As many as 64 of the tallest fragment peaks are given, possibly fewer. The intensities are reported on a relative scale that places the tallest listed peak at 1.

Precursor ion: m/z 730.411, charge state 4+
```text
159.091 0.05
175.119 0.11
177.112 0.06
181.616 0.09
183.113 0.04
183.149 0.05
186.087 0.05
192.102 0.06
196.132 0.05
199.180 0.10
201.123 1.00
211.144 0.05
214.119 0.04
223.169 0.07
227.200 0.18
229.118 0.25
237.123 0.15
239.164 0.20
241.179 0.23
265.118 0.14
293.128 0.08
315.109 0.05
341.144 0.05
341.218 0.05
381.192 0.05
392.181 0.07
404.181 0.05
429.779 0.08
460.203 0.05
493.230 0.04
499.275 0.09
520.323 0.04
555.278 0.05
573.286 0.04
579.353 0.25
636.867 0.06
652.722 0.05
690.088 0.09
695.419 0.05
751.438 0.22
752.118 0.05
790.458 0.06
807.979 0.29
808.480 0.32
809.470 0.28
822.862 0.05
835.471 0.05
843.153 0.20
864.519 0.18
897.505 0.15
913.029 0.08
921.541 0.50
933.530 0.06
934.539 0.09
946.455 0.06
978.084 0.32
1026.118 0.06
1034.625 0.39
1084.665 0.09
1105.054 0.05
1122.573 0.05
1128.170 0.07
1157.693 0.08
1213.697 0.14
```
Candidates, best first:
- DIYTGDSVLINIITKDGIEVRTLTLR | almost certain, 99%
Theoretical neutral mass: 2917.6124 Da | Share of listed intensity explained: 69% | Bond coverage: 15 of 25 | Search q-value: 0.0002 | From protein: Proteasome subunit beta type-1 (Prosbeta6, P40304) | Residues: 208-233 | Taxon: Drosophila melanogaster | Observed mass: 2917.615 Da | Stretches of unproven order: D1-I2, S7-V8, T14-K15, G17-E19, V20-L25
Identified fragments:
```text
159.091 0.05 (unassigned)
175.119 0.11 (y1)
177.112 0.06 (unassigned)
181.616 0.09 (unassigned)
183.113 0.04 (unassigned)
183.149 0.05 (unassigned)
186.087 0.05 (unassigned)
192.102 0.06 (unassigned)
196.132 0.05 (unassigned)
199.180 0.10 (unassigned)
201.123 1.00 (a2)
211.144 0.05 (unassigned)
214.119 0.04 (unassigned)
223.169 0.07 (unassigned)
227.200 0.18 (unassigned)
229.118 0.25 (b2)
237.123 0.15 (YT-CO internal)
239.164 0.20 (unassigned)
241.179 0.23 (unassigned)
265.118 0.14 (YT internal)
293.128 0.08 (unassigned)
315.109 0.05 (unassigned)
341.144 0.05 (unassigned)
341.218 0.05 (LIN internal)
381.192 0.05 (unassigned)
392.181 0.07 (b3)
404.181 0.05 (unassigned)
429.779 0.08 (y7++)
460.203 0.05 (unassigned)
493.230 0.04 (b4)
499.275 0.09 (unassigned)
520.323 0.04 (unassigned)
555.278 0.05 (unassigned)
573.286 0.04 (unassigned)
579.353 0.25 (y10++)
636.867 0.06 (y11++)
652.722 0.05 (unassigned)
690.088 0.09 (y18+++)
695.419 0.05 (unassigned)
751.438 0.22 (y13++)
752.118 0.05 (y20+++)
790.458 0.06 (y21+++)
807.979 0.29 (y14++)
808.480 0.32 (y14++ isotope)
809.470 0.28 (y22+++)
822.862 0.05 (unassigned)
835.471 0.05 (unassigned)
843.153 0.20 (y23+++)
864.519 0.18 (y15++)
897.505 0.15 (y24+++)
913.029 0.08 (y16-NH3++)
921.541 0.50 (y16++)
933.530 0.06 (unassigned)
934.539 0.09 (unassigned)
946.455 0.06 (b9-H2O)
978.084 0.32 (y17++)
1026.118 0.06 (y18-NH3++)
1034.625 0.39 (y18++)
1084.665 0.09 (unassigned)
1105.054 0.05 (unassigned)
1122.573 0.05 (unassigned)
1128.170 0.07 (unassigned)
1157.693 0.08 (y10)
1213.697 0.14 (y22++)
```

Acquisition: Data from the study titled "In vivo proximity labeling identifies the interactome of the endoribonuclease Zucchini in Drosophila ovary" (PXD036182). The sample analysed here came from Drosophila melanogaster. Sample conditions: material: ovary; extract: streptavidin-enriched biotinylated peptides. Protease used: trypsin. The instrument in this experiment was Orbitrap Eclipse; ions were fragmented by HCD.